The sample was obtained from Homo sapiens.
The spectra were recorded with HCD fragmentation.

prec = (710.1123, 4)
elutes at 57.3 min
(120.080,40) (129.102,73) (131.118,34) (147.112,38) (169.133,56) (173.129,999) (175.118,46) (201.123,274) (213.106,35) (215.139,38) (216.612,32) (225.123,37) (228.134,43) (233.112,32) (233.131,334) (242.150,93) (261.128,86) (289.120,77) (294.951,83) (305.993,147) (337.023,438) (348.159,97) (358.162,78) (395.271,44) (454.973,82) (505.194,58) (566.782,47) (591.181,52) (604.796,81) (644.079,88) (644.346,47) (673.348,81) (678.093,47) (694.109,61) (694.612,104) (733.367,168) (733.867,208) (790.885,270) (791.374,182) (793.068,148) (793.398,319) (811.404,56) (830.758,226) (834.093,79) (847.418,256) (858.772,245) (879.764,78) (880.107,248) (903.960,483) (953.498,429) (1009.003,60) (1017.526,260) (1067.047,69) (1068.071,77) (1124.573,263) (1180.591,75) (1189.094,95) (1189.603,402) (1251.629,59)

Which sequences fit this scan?
SIM[Oxidation]IEDVQVLLDKENEEMLFNRR (high, 99%)

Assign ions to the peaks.
120.080 is imm F, 173.129 is a2, 175.118 is y1, 201.123 is b2, 228.134 is int VQ, 233.131 is int IM[Oxidation]-CO, 261.128 is int IM[Oxidation], 348.159 is b3, 358.162 is int IED, 505.194 is int M[Oxidation]IED, 604.796 is y9^2, 694.109 is parent-CH4SO^4, 733.367 is y11^2, 733.867 is y11^2 M+1, 790.885 is y12^2, 793.068 is y19^3, 793.398 is y19^3 M+1, 830.758 is y20^3, 847.418 is y13^2, 879.764 is y21^3, 903.960 is y14^2, 953.498 is y15^2, 1009.003 is y16-NH3^2, 1017.526 is y16^2, 1067.047 is y17^2, 1124.573 is y18^2, 1180.591 is y19-NH3^2, 1189.094 is y19^2

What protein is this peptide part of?
Carboxypeptidase A2 (CPA2, P48052), residues 89 to 111.

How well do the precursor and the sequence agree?
That is an error of +3.6 ppm, since the calculated m/z is 710.1098.

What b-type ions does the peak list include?
b2 and b3.

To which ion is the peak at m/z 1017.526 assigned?
m/z 1017.526, ion y16^2, the last 16 residues (QVLLDKENEEMLFNRR), charge 2+.